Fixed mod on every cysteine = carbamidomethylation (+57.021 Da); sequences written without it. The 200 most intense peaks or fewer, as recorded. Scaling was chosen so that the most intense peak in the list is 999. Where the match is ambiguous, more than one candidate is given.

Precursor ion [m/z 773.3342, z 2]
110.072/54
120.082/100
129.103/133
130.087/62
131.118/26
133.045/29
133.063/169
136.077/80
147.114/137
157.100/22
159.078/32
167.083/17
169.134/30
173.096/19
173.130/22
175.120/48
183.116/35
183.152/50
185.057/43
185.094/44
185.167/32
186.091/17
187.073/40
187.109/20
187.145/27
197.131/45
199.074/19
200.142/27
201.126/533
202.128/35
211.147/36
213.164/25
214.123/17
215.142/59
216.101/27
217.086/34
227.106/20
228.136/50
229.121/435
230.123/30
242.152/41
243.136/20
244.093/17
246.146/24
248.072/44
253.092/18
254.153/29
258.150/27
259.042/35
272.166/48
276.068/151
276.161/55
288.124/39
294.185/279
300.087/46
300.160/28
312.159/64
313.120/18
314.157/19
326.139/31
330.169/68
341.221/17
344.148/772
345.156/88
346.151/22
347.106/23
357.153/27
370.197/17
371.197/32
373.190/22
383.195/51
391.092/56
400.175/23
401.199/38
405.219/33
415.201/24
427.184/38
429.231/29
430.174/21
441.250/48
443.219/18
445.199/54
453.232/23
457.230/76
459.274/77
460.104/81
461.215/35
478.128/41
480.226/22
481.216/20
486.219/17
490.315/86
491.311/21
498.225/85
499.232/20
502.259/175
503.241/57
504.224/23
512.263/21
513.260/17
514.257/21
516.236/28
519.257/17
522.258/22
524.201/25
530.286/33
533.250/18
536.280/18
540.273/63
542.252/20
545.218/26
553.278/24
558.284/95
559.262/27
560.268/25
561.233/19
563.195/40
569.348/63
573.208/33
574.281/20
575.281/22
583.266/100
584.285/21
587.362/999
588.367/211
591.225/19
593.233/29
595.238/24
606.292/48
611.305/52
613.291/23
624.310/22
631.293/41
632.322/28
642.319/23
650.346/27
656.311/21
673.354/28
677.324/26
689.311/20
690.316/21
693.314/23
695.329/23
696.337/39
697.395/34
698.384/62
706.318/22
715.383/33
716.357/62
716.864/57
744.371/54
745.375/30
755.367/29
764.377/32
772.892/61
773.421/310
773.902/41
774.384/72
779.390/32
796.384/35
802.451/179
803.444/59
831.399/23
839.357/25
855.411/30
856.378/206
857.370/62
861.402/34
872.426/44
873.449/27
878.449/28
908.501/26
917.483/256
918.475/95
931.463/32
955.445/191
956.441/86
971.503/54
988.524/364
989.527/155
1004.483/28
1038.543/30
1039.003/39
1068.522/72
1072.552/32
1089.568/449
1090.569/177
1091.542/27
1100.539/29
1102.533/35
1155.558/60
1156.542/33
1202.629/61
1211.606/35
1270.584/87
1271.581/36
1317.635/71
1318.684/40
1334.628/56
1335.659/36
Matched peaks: y2 294.185 | y6 856.378 | y7 955.445 | b2 276.068 | y1 147.114 | y1-H2O 129.103 | immonium F 120.082 | y4 583.266 | y10 1270.584 | y7 13C 956.441 | b4-H2O 460.104 | y8 1068.522 | y1-NH3 130.087 | y9 1155.558 | b3 391.092 | a2 248.072 | b4 478.128 | y5 696.337 | y10 13C 1271.581 | y3-H2O 405.219 | b5-H2O 573.208 | immonium C(cam) 133.045 | y6-NH3 839.357
Ranking:
  DCDSLVCLCEFK - 0.99
Mods: only the fixed ones
Elemental formula: C63H100N16O23S3
Monoisotopic mass: 1544.6309 Da
Error: +14.8 ppm
Explained intensity: 16%
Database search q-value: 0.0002
Source protein: p21-activated protein kinase-interacting protein 1 (PAK1IP1, Q9NWT1)
Position in protein: 231-242
Organism: Homo sapiens
Precursor neutral mass: 1544.654 Da
Peptide ends: one end was not made by the enzyme

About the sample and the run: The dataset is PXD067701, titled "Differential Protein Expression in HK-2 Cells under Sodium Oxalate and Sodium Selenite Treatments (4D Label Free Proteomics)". Organism: Homo sapiens. Recorded for this sample: strain: HK-2; material: cells; treatment: sodium oxalate. The peptides come from proteins digested with trypsin. MS/MS on Q Exactive, fragmentation by HCD.